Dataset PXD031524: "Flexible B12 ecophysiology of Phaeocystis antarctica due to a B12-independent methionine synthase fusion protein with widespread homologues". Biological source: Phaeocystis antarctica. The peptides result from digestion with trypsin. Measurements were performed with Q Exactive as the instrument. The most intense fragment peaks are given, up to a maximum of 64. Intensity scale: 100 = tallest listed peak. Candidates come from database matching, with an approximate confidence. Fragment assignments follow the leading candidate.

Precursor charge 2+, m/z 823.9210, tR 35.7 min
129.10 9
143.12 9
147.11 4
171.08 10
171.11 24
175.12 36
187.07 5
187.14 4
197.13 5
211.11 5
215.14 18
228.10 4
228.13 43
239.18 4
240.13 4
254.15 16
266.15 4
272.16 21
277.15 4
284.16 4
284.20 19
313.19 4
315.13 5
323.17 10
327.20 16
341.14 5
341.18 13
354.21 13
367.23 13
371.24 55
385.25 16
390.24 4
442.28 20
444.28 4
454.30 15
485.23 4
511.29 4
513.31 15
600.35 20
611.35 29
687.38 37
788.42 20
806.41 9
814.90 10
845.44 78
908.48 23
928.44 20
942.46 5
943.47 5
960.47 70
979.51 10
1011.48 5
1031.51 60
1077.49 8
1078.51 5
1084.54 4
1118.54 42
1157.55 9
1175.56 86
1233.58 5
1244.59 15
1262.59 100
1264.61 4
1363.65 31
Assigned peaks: 175.12 -> y1 +R; 371.24 -> y3 +PV; 442.28 -> y4 +A; 513.31 -> y5 +A; 600.35 -> y6 +S; 788.42 -> y8 +TS; 845.44 -> y9 +G; 1031.51 -> y11 +AD; 1118.54 -> y12 +S; 1175.56 -> y13 +G; 1262.59 -> y14 +S; 1363.65 -> y15 +T; 171.11 -> b2 +LG; 284.20 -> b3 +L; 385.25 -> b4 +T; 354.21 -> y3-17; 1157.55 -> y13-18; 1244.59 -> y14-18; 367.23 -> b4-18; 511.29 -> b6-18; 143.12 -> a2; 187.07 -> internal AD; 187.14 -> internal LT-28; 197.13 -> internal PV; 215.14 -> internal LT; 240.13 -> internal AAP; 254.15 -> internal GLT-18; 272.16 -> internal GLT
Proposed sequence: LGLTSGSADGTSSAAPVR
Assignment confidence: 0.99
Modified residues: none | Theoretical neutral mass: 1645.8271 Da | Intensity explained: 64% | Backbone bonds with an ion: 13 of 17 | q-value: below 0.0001 | Species: Phaeocystis antarctica | Residues whose order the peaks leave open: L1-G2, A8-D9, T11-S12, P16-V17